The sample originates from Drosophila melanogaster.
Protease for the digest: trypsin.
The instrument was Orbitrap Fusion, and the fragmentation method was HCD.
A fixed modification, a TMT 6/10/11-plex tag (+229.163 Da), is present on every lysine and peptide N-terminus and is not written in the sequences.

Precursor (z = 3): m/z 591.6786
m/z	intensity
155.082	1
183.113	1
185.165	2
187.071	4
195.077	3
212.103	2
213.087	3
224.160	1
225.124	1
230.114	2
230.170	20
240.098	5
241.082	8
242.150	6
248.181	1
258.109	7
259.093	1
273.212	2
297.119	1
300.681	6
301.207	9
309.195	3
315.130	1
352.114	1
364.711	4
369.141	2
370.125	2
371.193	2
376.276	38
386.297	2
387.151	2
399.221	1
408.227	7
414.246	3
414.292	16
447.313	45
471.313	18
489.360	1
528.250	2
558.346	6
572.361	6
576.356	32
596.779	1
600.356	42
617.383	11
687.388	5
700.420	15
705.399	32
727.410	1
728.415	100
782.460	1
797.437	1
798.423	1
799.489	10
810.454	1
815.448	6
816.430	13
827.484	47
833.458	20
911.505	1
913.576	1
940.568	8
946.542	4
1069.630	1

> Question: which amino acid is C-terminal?
Residue: lysine (K).

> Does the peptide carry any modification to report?
None to report.

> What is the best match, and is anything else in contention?
ALGEQVIQEEAK 99%

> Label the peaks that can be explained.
{"187.071": "GE internal", "224.160": "y2 2+", "230.114": "EQ-CO internal", "230.170": "tag ion", "240.098": "EQ-H2O internal", "241.082": "EE-H2O internal", "242.150": "IQ internal", "258.109": "EQ internal", "259.093": "EE internal", "273.212": "a1", "297.119": "GEQ-H2O internal", "301.207": "b1", "315.130": "GEQ internal", "369.141": "QEE-H2O internal", "371.193": "IQE internal", "376.276": "y1", "386.297": "a2", "387.151": "QEE internal", "408.227": "y5-H2O 2+", "414.292": "b2", "447.313": "y2", "471.313": "b3", "558.346": "y3-H2O", "572.361": "a4", "576.356": "y3", "600.356": "b4", "687.388": "y4-H2O", "700.420": "a5", "705.399": "y4", "728.415": "b5", "799.489": "a6", "810.454": "b6-NH3", "815.448": "y5-H2O", "816.430": "y5-NH3", "827.484": "b6", "833.458": "y5", "940.568": "b7", "946.542": "y6"}

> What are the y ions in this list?
y1, y2, y3, y4, y5 and y6.

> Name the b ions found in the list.
b1, b2, b3, b4, b5, b6 and b7.

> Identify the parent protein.
Fatty acyl-CoA reductase (anon-WO0140519.58, Q9VG86), residues 211 to 222.